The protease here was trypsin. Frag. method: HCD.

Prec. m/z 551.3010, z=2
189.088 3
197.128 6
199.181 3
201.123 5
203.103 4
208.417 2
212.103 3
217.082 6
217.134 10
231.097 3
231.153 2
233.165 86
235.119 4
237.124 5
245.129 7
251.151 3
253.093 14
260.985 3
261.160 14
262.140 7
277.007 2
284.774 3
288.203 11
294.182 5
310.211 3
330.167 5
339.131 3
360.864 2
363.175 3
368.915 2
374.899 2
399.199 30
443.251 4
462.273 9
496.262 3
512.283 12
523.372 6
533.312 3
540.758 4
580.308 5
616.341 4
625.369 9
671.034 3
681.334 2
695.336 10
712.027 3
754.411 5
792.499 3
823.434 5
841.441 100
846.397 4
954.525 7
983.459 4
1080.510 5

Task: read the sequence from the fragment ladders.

The precursor m/z of 551.3010 at charge 2+ translates to a neutral mass of 1100.587 Da.

Here is the y series, read from the C-terminus and starting from water plus a proton (19.018):
y2 262.140: +243.122 = a gap (could be D + K, or R + S, in either order)
y3 399.199: +137.059 = H
y4 512.283: +113.084 = L/I
y5 625.369: +113.086 = L/I
y6 754.411: +129.042 = E
y7 841.441: +87.030 = S
y8 954.525: +113.084 = L/I
Spacing between the final y ion and MH+: 147.07 = F

Partial sequence: FLSELLH{243.122}. Leu and Ile weigh the same, so both are written L.

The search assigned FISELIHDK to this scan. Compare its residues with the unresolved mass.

DK accounts for the 243.122 gap (calc. 243.122).
Whole peptide: calculated 1100.587 Da, measured 1100.587.

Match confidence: 99%
Interpreted peaks: 189.088 SE-CO internal; 201.123 IS internal; 217.082 SE internal; 233.165 a2; 251.151 IH internal; 253.093 HD internal; 261.160 b2; 262.140 y2; 330.167 ISE internal; 399.199 y3; 443.251 ISEL internal; 512.283 y4; 625.369 y5; 754.411 y6; 823.434 y7-H2O; 841.441 y7; 954.525 y8